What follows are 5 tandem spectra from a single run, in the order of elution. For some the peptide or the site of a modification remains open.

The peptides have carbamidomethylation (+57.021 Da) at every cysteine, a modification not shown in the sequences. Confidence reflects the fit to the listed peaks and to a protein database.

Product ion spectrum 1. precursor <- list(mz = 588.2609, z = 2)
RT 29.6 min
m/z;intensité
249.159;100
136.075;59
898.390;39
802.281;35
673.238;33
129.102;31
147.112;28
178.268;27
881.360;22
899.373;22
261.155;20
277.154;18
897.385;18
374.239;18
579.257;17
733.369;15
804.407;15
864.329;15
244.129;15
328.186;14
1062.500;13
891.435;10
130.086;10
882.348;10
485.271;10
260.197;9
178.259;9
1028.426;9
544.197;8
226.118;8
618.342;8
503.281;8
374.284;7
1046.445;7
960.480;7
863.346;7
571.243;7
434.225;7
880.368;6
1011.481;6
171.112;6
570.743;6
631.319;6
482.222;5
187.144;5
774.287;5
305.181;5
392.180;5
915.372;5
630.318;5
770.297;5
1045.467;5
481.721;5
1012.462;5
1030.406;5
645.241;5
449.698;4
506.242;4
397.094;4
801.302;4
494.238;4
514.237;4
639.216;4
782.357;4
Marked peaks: y1 at 147.11; y2 at 261.16; y3 at 374.24; y4 at 503.28; y7 at 899.37; b2 at 277.15; b4 at 544.20; b5 at 673.24; b6 at 802.28; b7 at 915.37; y1-H2O at 129.10; y1-NH3 at 130.09; y2-NH3 at 244.13; y4-H2O at 485.27; y7-H2O at 881.36; y7-NH3 at 882.35; a2 at 249.16; a5 at 645.24; a6 at 774.29; parent-H2O^2+ at 579.26; int D[+23.9581]QE at 397.09; imm(Y) at 136.08
Plausible peptides:
1. YIDQEELNK with an aluminium ion in place of three protons (+23.958 Da) (unlocalised), probability 0.90

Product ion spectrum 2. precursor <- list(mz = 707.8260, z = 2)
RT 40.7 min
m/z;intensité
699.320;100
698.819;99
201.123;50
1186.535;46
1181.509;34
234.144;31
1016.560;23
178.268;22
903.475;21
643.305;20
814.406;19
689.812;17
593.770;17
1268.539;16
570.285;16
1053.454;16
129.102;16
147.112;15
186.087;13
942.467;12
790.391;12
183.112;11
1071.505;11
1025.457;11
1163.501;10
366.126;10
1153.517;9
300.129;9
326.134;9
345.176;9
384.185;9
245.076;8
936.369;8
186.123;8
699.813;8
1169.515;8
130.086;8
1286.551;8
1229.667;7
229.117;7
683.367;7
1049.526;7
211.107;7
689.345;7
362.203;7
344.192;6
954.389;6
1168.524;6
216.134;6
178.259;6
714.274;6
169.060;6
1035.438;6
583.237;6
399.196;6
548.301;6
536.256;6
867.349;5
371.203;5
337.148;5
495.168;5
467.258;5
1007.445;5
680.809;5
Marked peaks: nothing assigned
Plausible peptides: no confident match

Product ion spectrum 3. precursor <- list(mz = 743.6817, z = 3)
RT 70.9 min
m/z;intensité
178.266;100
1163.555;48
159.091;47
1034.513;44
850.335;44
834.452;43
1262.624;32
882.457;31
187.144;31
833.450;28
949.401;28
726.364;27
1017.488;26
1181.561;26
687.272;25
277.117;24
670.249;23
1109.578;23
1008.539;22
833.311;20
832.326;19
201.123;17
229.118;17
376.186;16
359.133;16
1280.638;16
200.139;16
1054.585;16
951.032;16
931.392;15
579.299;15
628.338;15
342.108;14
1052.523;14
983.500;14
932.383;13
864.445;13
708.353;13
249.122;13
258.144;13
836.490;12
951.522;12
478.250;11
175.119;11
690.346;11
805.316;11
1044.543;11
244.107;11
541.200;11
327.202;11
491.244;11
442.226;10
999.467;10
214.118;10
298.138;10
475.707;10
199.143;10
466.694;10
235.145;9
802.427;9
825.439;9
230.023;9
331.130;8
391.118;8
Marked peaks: y4 at 478.25; y5 at 579.30; y6 at 726.36; y7 at 825.44; y8 at 882.46; y9 at 983.50; y10 at 1052.52; y11 at 1181.56; y12 at 1280.64; b2 at 244.11; b3 at 359.13; b7 at 687.27; b8 at 850.34; b9 at 949.40; y2-H2O at 258.14; y6-H2O at 708.35; y8-H2O at 864.45; y10-H2O at 1034.51; y11-H2O at 1163.56; y12-H2O at 1262.62; b8-H2O at 832.33; b9-H2O at 931.39; int VV at 199.14; int VE-CO at 201.12; int VE at 229.12; int FT at 249.12; int VES[-18.0106] at 298.14; imm(W) at 159.09
Plausible peptides:
1. WGDAGAEYVVES[-18.0106]TGVFTTTEK, probability 0.85
2. something else, probability 0.15
Elemental formula: C100H145N23O35 | Bonds covered: 13 of 20 | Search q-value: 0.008 | Stretches of unproven order: W1-G2, A4-E7, T18-K21

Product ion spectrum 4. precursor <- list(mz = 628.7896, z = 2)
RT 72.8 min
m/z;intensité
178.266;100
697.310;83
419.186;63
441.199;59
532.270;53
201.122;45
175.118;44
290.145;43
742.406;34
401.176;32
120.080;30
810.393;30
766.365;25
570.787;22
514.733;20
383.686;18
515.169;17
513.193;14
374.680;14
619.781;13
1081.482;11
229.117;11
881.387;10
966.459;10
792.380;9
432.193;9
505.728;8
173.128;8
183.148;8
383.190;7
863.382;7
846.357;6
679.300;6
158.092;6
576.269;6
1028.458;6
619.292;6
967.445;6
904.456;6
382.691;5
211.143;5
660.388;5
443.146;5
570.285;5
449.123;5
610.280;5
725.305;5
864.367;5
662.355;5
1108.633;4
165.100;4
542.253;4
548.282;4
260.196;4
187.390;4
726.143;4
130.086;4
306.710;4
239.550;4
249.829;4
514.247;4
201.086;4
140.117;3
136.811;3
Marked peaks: y1 at 175.12; y2 at 290.15; y3 at 419.19; y4 at 532.27; y6 at 742.41; y7 at 881.39; y7^2+ at 441.20; y8 at 1028.46; y8^2+ at 514.73; b2 at 229.12; b4 at 515.17; b6 at 725.31; y1-NH3 at 158.09; y3-H2O at 401.18; y7-H2O at 863.38; y7-NH3 at 864.37; y7-H2O^2+ at 432.19; y8-H2O^2+ at 505.73; a2 at 201.12; a6 at 697.31; parent-H2O^2+ at 619.78; int PI-CO at 183.15; int PI at 211.14; imm(F) at 120.08
Plausible peptides:
1. DLFDPIIEDR plus an aluminium ion in place of three protons (+23.958 Da), site not determined, probability 0.90

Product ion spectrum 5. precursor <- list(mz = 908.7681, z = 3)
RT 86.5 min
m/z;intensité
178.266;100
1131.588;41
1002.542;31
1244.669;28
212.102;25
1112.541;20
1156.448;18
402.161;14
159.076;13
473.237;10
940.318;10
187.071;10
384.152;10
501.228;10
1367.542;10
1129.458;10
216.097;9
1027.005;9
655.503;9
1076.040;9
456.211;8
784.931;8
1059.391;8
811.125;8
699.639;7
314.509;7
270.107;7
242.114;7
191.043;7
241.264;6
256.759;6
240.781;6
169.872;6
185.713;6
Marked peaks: y9 at 1002.54; y10 at 1131.59; y11 at 1244.67; y14^2+ at 784.93; y21^2+ at 1112.54; b2 at 187.07; b4 at 402.16; b5 at 501.23; b12 at 1156.45; b14 at 1367.54; b3-H2O at 270.11; b4-H2O at 384.15; a2 at 159.08; a5 at 473.24; int PN at 212.10; int TN at 216.10
Plausible peptides:
1. DATNVGDEGGFAPNILENSEALELVK plus a sodium ion in place of a proton (+21.982 Da), site not determined, probability 0.40
2. something else, probability 0.60

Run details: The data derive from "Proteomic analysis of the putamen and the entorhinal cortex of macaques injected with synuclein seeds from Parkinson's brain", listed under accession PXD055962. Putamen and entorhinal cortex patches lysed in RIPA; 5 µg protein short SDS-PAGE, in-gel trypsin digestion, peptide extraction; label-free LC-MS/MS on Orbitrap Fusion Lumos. The sample: organism: Papio (baboon). The peptides result from digestion with trypsin. Spectra were recorded on Orbitrap Fusion Lumos using HCD fragmentation.